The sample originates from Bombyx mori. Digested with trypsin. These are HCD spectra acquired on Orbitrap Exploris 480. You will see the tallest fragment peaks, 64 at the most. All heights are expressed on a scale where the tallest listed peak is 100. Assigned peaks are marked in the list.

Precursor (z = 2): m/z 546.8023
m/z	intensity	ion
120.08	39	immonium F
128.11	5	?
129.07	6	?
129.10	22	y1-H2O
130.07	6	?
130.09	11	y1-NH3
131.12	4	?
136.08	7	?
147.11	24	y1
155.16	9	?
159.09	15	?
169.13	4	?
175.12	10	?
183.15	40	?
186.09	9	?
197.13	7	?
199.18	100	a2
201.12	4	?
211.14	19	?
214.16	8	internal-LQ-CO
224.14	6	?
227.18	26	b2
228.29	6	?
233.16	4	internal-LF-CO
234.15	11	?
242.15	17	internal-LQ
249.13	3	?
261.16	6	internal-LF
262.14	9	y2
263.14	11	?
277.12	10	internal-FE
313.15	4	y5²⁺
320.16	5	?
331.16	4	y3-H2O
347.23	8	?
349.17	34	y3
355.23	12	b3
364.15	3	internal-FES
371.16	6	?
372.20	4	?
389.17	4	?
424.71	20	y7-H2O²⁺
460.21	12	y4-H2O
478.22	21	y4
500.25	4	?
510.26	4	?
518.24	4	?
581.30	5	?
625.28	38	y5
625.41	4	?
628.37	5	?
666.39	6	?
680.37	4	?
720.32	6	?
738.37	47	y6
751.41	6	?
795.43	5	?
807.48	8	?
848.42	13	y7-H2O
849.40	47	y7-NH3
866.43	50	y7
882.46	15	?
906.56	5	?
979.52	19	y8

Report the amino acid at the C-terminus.
K (lysine).

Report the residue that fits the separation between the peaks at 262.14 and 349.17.
gap=87.03; residue=serine (S); residue mass=87.03

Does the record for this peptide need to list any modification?
None.

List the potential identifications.
LLQLFESDK (prob. 99%)

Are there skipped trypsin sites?
None present.

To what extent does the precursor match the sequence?
Error in ppm: +3.4 (calculated m/z 546.8004).

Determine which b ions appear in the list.
b2 and b3.